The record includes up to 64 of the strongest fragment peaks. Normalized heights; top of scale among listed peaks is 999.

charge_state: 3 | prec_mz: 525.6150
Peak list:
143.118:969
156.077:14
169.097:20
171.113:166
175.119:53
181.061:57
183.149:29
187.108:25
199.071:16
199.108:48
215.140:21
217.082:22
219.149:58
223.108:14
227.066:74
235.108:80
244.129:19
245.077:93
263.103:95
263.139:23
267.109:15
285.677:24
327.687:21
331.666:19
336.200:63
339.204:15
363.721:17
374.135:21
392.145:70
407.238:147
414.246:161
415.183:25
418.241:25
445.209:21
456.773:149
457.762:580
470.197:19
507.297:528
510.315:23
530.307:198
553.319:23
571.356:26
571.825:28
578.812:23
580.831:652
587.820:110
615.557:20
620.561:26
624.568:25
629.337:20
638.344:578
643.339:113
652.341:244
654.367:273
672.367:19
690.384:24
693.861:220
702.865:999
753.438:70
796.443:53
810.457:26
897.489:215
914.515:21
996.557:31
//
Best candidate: GIEDFVSGVPRAART (prob. 99%)
Precursor mass error: +1.2 ppm | Intensity explained: 79% | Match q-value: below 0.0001 | From protein: Integrin alpha-V (Itgav, P43406) | Location: 265-279 | Species: Mus musculus | Observed mass: 1573.823 Da
Identified fragments: 418.241 is y4+; 336.200 is y6++; 414.246 is y8++; 914.515 is y9+; 457.762 is y9++; 507.297 is y10++; 580.831 is y11++; 638.344 is y12++; 702.865 is y13++; 171.113 is b2+; 415.183 is b4+; 654.367 is y6-NH3+; 327.687 is y6-NH3++; 753.438 is y7-NH3+; 810.457 is y8-NH3+; 897.489 is y9-NH3+; 996.557 is y10-NH3+; 571.825 is y11-H2O++; 629.337 is y12-H2O++; 693.861 is y13-H2O++; 143.118 is a2+; 169.097 is int(VS-H2O); 187.108 is int(VS); 217.082 is int(ED-CO); 227.066 is int(ED-H2O); 235.108 is int(DF-CO); 244.129 is int(VSG); 245.077 is int(ED); 263.103 is int(DF); 374.135 is int(EDF-H2O); 392.145 is int(EDF)

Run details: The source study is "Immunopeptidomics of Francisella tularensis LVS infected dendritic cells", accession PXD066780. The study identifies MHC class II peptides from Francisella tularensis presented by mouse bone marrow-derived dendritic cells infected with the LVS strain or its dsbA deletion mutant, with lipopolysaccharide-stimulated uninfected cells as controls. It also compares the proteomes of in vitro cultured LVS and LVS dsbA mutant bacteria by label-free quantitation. The spectra come from peptides that were not subjected to protease digestion. Instrument | Q Exactive.